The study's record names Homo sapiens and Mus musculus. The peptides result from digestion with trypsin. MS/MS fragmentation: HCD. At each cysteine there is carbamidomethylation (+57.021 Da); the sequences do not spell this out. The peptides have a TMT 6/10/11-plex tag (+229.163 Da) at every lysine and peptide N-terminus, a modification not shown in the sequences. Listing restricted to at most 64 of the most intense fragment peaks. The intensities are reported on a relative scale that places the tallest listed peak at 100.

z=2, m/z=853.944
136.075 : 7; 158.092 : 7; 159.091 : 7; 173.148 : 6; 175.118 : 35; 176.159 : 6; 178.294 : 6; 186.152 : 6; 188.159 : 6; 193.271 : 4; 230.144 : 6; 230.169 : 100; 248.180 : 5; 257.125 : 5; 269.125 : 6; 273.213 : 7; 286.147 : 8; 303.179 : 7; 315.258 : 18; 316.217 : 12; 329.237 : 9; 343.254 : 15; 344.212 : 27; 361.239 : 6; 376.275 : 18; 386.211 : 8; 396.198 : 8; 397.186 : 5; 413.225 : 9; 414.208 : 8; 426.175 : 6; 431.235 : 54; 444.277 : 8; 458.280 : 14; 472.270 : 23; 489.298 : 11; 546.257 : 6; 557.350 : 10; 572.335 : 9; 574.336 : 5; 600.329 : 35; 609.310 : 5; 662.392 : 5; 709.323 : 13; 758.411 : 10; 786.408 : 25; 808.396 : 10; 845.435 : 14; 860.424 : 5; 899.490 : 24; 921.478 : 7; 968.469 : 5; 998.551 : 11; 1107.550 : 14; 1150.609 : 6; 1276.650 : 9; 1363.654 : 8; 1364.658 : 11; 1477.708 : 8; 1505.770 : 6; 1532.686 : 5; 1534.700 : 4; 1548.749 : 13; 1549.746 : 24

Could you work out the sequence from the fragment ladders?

The precursor has m/z 853.944 and charge 2+, which gives a neutral mass of 1705.873 Da.

From the C-terminus, the y series, with water plus one proton (19.018) as its origin:
y1 175.118: +156.100 = R
y2 303.179: +128.061 = Q
y3 431.235: +128.056 = Q
y4 546.257: +115.022 = D
y5 709.323: +163.066 = Y
y6 808.396: +99.073 = V
y7 921.478: +113.082 = L/I
y8 1107.550: +186.072 = W
Going from the last y ion to the whole peptide (MH+): 599.33 = a gap, left open

From the N-terminus, the b series, with one proton (1.007) as its origin:
b1 344.212: +343.205 = N with the terminal +229.16
b2 472.270: +128.058 = Q
b3 600.329: +128.059 = Q
b4 786.408: +186.079 = W
b5 899.490: +113.082 = L/I
b6 998.551: +99.061 = V
b8 1276.650: +278.099 = possibly D + Y, or F + M
The whole peptide (MH+ - H2O) lies 412.22 above the last b ion, matching a gap, left open

The spectrum is assigned to NQQWLVYDQQR, calculated mass 1705.874 Da. Note that the steps do not separate L from I.

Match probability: 0.99
Ions assigned: [(175.118, "y1"), (303.179, "y2"), (431.235, "y3"), (546.257, "y4"), (709.323, "y5"), (808.396, "y6"), (921.478, "y7"), (1107.550, "y8"), (344.212, "b1"), (472.270, "b2"), (600.329, "b3"), (786.408, "b4"), (899.490, "b5"), (998.551, "b6"), (1276.650, "b8"), (158.092, "y1-NH3"), (286.147, "y2-NH3"), (413.225, "y3-H2O"), (414.208, "y3-NH3"), (609.310, "y9-H2O++"), (316.217, "a1"), (444.277, "a2"), (572.335, "a3"), (758.411, "a4"), (845.435, "precursor-NH3++"), (257.125, "QQ internal"), (136.075, "immonium Y"), (159.091, "immonium W"), (230.169, "cleaved tag")]